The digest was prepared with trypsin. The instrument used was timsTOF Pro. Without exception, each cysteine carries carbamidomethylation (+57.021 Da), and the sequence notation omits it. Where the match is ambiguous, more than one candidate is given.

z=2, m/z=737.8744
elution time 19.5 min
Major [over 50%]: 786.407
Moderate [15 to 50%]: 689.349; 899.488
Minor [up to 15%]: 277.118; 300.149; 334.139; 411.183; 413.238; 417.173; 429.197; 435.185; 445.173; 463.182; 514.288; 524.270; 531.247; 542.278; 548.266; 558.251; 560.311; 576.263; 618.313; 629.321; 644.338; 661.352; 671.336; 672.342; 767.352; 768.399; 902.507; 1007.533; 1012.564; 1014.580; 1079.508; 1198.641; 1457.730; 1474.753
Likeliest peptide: FEGELIPASQIDR
Estimated probability: 99%
Modifications: none | Formula: C65H103N17O22 | Calculated mass: 1473.7464 Da | Measured neutral mass: 1473.734 Da | Specificity: one end was not made by the enzyme
Assigned peaks: 277.118 [b2]; 334.139 [b3]; 413.238 [GELI internal]; 429.197 [EGEL internal]; 435.185 [a4]; 445.173 [b4-H2O]; 463.182 [b4]; 558.251 [b5-H2O]; 576.263 [b5]; 618.313 [y5]; 661.352 [a6]; 671.336 [b6-H2O]; 689.349 [b6]; 768.399 [b7-H2O]; 786.407 [b7]; 899.488 [y8]; 1012.564 [y9]; 1198.641 [y11]; 1474.753 [prec]